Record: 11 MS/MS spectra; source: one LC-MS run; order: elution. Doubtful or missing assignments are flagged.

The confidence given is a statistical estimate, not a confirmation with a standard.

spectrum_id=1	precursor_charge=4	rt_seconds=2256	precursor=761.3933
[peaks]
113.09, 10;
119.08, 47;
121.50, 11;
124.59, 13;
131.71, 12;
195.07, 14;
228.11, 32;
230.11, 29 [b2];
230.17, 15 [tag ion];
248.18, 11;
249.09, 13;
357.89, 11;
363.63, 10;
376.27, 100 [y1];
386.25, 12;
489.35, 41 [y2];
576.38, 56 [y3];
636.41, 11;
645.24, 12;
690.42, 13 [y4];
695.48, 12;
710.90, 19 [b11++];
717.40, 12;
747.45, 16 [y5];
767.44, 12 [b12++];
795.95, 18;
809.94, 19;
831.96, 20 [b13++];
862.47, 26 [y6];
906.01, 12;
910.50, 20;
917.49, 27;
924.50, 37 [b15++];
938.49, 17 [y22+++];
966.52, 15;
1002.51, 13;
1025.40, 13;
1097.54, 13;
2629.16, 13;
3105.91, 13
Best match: TQPVREPSAPK(+229.16)LEGQM(+15.99)GEDGNSIK(+229.16) (90%)
Monoisotopic mass: 3041.5857 Da; Error: -13.7 ppm; Precursor neutral mass: 3041.544 Da; Order not shown by the fragments: T1-Q2, P3-K11, G14-Q15, M16-E18

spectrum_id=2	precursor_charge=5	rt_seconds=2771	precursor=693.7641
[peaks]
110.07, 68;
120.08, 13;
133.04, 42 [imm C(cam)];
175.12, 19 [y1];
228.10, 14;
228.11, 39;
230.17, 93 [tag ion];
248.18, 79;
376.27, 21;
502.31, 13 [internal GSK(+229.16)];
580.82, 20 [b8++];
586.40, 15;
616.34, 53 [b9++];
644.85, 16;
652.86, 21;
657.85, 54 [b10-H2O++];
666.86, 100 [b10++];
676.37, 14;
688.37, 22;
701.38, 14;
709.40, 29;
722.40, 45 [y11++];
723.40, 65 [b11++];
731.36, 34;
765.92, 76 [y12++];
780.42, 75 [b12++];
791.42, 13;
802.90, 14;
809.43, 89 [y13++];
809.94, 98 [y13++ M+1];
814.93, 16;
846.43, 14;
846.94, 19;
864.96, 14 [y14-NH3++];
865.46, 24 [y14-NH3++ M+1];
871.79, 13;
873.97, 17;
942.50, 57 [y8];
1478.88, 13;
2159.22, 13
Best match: SSLREK(+229.16)ETATLNC(+57.02)QSSGSK(+229.16)PAAQLTWR (90%)
Monoisotopic mass: 3463.8247 Da; Error: -11.7 ppm; Precursor neutral mass: 3463.784 Da; Order not shown by the fragments: S1-T8, C13-Q14, G17-K19, P20-W26

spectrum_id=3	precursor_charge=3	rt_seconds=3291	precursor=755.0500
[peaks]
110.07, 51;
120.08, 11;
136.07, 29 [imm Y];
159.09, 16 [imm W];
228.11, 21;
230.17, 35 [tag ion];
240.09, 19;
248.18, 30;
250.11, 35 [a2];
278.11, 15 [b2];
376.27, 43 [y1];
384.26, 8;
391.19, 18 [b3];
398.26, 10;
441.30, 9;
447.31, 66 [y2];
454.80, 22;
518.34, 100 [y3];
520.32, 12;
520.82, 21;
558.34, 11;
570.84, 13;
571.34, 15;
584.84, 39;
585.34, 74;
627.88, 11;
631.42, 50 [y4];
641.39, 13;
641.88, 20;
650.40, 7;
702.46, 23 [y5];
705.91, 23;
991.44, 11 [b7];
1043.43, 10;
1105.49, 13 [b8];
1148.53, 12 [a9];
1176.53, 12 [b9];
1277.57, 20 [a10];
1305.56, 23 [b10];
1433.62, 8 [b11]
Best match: NYLWREENAEQQALAAK(+229.16) (99%)
Monoisotopic mass: 2262.1596 Da; Error: -13.9 ppm; Precursor neutral mass: 2262.128 Da; Order not shown by the fragments: N1-Y2, W4-E7

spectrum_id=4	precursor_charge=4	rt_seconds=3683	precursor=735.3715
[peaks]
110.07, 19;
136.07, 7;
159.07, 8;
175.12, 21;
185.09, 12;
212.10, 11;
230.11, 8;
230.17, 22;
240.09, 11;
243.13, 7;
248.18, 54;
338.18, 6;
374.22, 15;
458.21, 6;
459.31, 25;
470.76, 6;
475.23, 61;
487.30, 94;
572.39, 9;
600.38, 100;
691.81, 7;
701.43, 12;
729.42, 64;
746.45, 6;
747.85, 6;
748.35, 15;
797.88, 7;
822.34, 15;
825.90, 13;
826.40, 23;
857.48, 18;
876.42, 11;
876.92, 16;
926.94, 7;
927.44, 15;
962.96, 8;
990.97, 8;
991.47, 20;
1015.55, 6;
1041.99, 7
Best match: unassigned
Precursor neutral mass: 2937.457 Da

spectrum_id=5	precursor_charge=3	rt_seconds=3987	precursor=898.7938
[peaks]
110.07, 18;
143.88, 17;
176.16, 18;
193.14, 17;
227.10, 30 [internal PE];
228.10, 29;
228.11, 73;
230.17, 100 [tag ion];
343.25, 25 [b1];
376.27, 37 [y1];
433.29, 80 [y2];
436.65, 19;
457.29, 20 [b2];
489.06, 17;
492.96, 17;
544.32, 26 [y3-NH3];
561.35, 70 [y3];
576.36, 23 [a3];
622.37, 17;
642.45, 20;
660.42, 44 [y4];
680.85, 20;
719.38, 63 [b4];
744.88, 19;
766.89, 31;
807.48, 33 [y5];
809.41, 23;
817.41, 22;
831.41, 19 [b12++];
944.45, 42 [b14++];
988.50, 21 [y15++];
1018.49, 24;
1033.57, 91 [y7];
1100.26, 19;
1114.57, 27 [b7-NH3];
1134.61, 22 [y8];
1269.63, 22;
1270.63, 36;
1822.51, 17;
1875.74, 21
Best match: (+229.16)-LNFN(+0.98)RQQPTC(+57.02)ATPEFVQGK(+229.16) (98%)
Monoisotopic mass: 2693.4001 Da; Error: -15.0 ppm; Precursor neutral mass: 2693.360 Da; Order not shown by the fragments: F3-N4, R5-A11, P13-E14

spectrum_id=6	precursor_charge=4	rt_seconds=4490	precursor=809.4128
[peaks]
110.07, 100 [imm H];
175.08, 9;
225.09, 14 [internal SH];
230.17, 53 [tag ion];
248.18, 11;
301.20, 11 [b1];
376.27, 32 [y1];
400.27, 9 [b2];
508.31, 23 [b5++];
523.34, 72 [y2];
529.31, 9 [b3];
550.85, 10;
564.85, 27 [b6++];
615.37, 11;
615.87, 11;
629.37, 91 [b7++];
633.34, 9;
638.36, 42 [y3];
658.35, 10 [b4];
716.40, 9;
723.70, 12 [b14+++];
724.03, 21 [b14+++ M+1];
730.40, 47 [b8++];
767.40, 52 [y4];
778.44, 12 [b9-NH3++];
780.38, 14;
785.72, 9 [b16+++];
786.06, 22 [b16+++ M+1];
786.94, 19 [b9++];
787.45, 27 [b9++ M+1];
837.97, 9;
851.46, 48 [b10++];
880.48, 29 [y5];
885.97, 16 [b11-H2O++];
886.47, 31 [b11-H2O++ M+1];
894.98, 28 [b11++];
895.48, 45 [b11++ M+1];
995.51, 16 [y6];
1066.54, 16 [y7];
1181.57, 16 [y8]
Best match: (+229.16)-AVEEK(+229.16)IEW(+15.99)LESHQDADIEDFK(+229.16) (90%)
Monoisotopic mass: 3233.6701 Da; Error: -14.8 ppm; Precursor neutral mass: 3233.622 Da; Order not shown by the fragments: H12-Q13

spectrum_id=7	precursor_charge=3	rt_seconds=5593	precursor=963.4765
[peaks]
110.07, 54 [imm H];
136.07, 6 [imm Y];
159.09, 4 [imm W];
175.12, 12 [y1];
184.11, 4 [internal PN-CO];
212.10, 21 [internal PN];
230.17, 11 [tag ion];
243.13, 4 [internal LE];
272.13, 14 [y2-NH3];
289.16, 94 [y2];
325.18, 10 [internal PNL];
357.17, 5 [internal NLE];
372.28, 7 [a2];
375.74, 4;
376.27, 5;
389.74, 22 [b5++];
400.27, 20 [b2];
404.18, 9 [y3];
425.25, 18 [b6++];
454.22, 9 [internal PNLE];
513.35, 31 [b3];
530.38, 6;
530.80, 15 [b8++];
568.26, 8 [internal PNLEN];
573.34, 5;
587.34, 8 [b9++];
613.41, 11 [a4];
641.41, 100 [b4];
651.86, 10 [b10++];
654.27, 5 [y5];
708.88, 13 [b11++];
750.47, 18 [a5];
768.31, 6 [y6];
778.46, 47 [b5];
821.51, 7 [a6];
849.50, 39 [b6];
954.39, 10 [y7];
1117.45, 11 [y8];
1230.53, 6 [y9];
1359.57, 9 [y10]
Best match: (+229.16)-GIIQHAPNLENIELYWNSYN(+0.98)NR (99%)
Monoisotopic mass: 2887.4456 Da; Error: -13.1 ppm; Precursor neutral mass: 2887.408 Da; Order not shown by the fragments: G1-I2, P7-N8, S18-Y19

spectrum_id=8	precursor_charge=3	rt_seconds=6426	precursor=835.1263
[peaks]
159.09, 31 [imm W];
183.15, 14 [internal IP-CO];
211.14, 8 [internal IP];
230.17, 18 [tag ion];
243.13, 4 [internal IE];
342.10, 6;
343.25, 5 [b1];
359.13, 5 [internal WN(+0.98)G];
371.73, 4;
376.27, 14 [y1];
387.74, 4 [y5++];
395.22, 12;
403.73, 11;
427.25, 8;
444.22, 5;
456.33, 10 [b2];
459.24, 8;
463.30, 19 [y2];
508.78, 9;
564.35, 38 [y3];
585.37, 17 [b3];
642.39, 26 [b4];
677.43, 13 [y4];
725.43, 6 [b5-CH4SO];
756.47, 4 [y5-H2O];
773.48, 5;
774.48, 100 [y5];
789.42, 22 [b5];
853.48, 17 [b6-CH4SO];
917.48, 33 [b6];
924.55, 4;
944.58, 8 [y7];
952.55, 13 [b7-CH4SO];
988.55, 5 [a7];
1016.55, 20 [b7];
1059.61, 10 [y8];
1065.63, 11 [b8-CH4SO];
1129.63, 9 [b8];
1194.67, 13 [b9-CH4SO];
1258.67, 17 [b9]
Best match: (+229.16)-LIEGM(+15.99)QVLEWN(+0.98)GIPLTSK(+229.16) (95%)
Monoisotopic mass: 2502.3809 Da; Error: -9.5 ppm; Precursor neutral mass: 2502.357 Da; Order not shown by the fragments: G12-I13

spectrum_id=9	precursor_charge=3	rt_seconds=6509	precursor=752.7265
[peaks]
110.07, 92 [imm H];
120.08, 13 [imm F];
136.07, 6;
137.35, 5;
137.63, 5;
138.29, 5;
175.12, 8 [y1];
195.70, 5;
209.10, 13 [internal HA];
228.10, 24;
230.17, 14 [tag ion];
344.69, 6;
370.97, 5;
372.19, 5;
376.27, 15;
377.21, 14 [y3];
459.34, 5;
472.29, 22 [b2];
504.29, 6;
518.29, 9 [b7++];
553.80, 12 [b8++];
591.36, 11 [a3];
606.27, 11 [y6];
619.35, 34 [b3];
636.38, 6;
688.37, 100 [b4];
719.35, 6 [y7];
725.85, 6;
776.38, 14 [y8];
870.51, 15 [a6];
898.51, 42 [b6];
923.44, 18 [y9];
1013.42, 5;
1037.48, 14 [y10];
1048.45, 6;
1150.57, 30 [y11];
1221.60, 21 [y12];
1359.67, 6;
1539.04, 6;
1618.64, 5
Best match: (+229.16)-ELFS(-18.01)PLHALNFGIGGDTTR (90%)
Monoisotopic mass: 2255.1902 Da; Error: -14.4 ppm; Precursor neutral mass: 2255.158 Da; Order not shown by the fragments: E1-L2, P5-L6, G14-D16

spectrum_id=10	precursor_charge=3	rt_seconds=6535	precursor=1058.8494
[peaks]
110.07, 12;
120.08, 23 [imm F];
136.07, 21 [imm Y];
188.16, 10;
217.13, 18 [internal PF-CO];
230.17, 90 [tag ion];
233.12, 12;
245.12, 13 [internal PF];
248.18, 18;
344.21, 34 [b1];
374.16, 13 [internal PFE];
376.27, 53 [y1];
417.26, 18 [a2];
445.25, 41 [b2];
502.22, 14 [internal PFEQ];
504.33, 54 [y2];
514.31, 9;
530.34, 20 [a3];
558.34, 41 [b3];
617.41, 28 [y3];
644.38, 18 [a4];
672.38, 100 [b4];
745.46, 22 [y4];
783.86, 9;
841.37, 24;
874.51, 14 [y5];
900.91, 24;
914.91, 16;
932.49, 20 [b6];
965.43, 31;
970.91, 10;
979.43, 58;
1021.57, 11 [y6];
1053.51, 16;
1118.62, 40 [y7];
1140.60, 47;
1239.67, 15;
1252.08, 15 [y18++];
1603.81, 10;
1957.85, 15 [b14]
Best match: (+229.16)-NTLNPYYNESFSFEVPFEQIQK(+229.16) with a sodium ion in place of a proton (+21.982 Da) (unlocalised) (90%)
Precursor neutral mass: 3173.526 Da

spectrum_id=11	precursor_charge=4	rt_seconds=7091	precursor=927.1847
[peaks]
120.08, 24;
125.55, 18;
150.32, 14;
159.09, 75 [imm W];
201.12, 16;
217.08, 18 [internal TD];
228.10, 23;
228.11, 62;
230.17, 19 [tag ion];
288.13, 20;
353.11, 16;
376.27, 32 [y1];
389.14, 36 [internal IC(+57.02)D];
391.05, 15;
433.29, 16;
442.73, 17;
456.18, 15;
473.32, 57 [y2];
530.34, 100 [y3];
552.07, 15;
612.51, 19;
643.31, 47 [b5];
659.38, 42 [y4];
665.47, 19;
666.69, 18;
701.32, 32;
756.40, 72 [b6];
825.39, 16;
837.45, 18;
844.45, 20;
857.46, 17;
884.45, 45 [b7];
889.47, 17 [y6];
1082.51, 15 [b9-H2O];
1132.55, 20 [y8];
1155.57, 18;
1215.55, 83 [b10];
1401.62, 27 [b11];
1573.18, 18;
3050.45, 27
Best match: (+229.16)-ATDGS(-18.01)LQSEDWALNMEIC(+57.02)DIINETEEGPK(+229.16) (15%); alternatively (+229.16)-AT(-18.01)DGSLQSEDWALNMEIC(+57.02)DIINETEEGPK(+229.16) (15%); alternatively (+229.16)-ATD(-18.01)GSLQSEDWALNMEIC(+57.02)DIINETEEGPK(+229.16) (10%); alternatively something unlisted (60%)
Same sequence; the site is what is uncertain.
Precursor neutral mass: 3704.710 Da

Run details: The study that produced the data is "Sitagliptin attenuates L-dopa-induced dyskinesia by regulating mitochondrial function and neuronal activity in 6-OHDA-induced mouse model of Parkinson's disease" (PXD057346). Derived from Mus musculus. Sample details: run type: fraction series; material: striatum; mixed conditions: vehicle + L-dopa and sitagliptin + L-dopa; fraction: fraction 07. Protein cleavage by trypsin. MS2 spectra: HCD, acquired on Orbitrap Exploris 240.